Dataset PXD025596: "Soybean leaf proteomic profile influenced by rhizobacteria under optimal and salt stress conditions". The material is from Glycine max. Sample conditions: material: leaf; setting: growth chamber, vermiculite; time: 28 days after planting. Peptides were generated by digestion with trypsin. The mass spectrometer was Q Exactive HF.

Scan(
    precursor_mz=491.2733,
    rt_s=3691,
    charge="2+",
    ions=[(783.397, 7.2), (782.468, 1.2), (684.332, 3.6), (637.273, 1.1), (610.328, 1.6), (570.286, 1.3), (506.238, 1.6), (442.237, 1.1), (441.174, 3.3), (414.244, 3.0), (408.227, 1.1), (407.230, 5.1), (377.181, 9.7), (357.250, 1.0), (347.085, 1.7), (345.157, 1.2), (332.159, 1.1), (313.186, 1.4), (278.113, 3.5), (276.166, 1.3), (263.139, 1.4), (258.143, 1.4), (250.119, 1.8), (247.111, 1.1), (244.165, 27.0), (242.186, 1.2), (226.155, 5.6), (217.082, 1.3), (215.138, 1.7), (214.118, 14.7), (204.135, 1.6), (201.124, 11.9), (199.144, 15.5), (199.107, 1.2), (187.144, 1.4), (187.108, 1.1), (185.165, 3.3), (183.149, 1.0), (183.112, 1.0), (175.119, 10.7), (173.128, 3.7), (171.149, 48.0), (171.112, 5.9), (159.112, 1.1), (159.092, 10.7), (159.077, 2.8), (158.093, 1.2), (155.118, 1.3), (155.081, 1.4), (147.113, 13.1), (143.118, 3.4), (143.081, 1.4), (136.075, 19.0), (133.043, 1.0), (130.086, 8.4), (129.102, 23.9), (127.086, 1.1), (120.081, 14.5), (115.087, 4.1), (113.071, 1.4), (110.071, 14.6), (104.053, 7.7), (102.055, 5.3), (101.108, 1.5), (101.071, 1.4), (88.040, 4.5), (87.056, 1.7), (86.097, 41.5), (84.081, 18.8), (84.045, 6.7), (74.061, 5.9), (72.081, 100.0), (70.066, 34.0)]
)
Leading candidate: VVVNYYPK
Posterior probability: 99%
Chemical formula: C48H72N10O12
Calculated mass: 980.5331 Da
Precursor mass error: -1.1 ppm
Cleavages seen: 6 of 7
Measured neutral mass: 980.532 Da
Order not fixed by the main ion series: none
Fragment annotation: 70.07 -> imm P | 72.08 -> imm V | 84.08 -> imm K-NH3 | 87.06 -> imm N | 101.11 -> imm K | 129.10 -> y1-H2O | 130.09 -> y1-NH3 | 136.08 -> imm Y | 147.11 -> y1 | 171.15 -> a2 | 199.14 -> b2 | 214.12 -> int VN | 226.16 -> y2-H2O | 244.17 -> y2 | 250.12 -> int NY-CO | 278.11 -> int NY | 313.19 -> int VVN | 377.18 -> int VNY | 407.23 -> y3 | 441.17 -> int NYY | 570.29 -> y4 | 684.33 -> y5 | 783.40 -> y6